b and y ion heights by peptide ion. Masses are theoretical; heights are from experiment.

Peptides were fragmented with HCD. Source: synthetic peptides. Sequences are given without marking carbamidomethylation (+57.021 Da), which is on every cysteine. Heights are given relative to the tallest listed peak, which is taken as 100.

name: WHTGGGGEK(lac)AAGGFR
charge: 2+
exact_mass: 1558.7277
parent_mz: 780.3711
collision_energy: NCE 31
Peak m/z	I (%)	ion
175.119	49	y1
324.146	100	b2
327.143	4	b7^2+
379.209	1	y3
425.193	14	b3
436.230	4	y4
454.235	1	y8^2+
507.267	4	y5
511.257	2	y10^2+
539.236	1	b5
568.278	3	y12^2+
578.305	2	y6
591.270	15	b12^2+
596.258	2	b6
653.279	3	b7
687.331	15	y14^2+
778.421	5	y7
782.322	1	b8
907.463	2	y8
964.485	1	y9
1021.506	7	y10
1053.475	1	b10
1078.528	4	y11
1124.512	1	b11
1135.549	21	y12
1181.533	1	b12
1236.597	47	y13
1373.656	2	y14

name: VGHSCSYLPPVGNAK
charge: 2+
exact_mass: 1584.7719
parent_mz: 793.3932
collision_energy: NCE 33
Peak m/z	I (%)	ion
147.113	5	y1
294.156	21	b3
332.193	7	y3
381.188	10	b4
389.214	15	y4
585.336	13	y6
628.251	6	b6
682.388	100	y7
715.348	7	y13^2+
791.314	15	b7
795.472	8	y8
904.398	24	b8
958.536	8	y9
1045.568	7	y10

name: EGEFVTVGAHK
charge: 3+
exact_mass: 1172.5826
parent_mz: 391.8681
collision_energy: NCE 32
Peak m/z	I (%)	ion
147.113	100	y1
187.071	9	b2
206.619	3	y4^2+
256.153	14	y5^2+
284.172	25	y2
306.677	18	y6^2+
316.114	6	b3
356.211	14	y7^2+
412.230	89	y4
429.745	4	y8^2+
463.182	1	b4
511.299	35	y5
522.777	4	y10^2+
612.346	60	y6
711.415	10	y7
858.483	2	y8

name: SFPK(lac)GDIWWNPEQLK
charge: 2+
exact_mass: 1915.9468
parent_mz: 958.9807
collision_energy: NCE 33
Peak m/z	I (%)	ion
147.113	40	y1
260.197	22	y2
388.255	10	y3
614.351	100	y5
728.394	46	y6
793.404	8	y12^2+
841.930	65	y13^2+
914.473	52	y7
915.465	8	y14^2+
1100.552	51	y8
1213.636	21	y9
1385.685	48	y11
1682.854	24	y13

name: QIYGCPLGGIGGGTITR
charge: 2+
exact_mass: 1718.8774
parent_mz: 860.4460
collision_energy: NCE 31
Peak m/z	I (%)	ion
175.119	55	y1
242.150	52	b2
276.167	11	y2
405.213	45	b3
462.235	18	b4
547.320	4	y5
549.817	5	y12^2+
604.341	10	y6
622.265	22	b5
661.363	33	y7
719.318	4	b6
774.447	11	y8
796.417	15	y16^2+
831.468	12	y9
888.490	48	y10
889.424	2	b8
946.445	1	b9
1001.574	6	y11
1098.627	100	y12
1230.594	1	b13
1258.657	17	y13
1315.679	43	y14
1478.742	28	y15

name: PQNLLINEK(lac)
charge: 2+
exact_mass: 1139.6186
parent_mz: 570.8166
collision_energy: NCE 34
Peak m/z	I (%)	ion
219.134	4	y1
226.119	100	b2
340.162	9	b3
453.246	7	b4
458.261	2	y7^2+
462.219	13	y3
566.330	2	b5
575.304	20	y4
688.388	15	y5
801.472	8	y6
915.515	50	y7